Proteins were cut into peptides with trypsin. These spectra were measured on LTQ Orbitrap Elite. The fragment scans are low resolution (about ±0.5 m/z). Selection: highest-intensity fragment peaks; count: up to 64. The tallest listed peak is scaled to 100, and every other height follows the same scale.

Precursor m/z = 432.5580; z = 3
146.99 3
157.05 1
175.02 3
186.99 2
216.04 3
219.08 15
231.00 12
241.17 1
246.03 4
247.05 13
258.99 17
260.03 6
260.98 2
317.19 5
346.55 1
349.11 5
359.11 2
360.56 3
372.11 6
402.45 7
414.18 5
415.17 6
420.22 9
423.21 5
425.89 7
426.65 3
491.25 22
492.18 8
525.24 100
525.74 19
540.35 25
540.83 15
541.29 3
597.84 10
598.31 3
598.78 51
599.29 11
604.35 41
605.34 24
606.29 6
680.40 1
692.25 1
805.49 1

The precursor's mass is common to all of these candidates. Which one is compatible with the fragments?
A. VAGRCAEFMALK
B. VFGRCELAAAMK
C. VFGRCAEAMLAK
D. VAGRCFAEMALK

B

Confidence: 0.99
Fragment assignments: 146.99 = y1 | 349.11 = y3 | 420.22 = y4 | 491.25 = y5 | 604.35 = y6 | 525.24 = y10^2+ | 598.78 = y11^2+ | 247.05 = b2 | 231.00 = b4^2+ | 692.25 = b6 | 219.08 = a2 | 492.18 = y5 isotope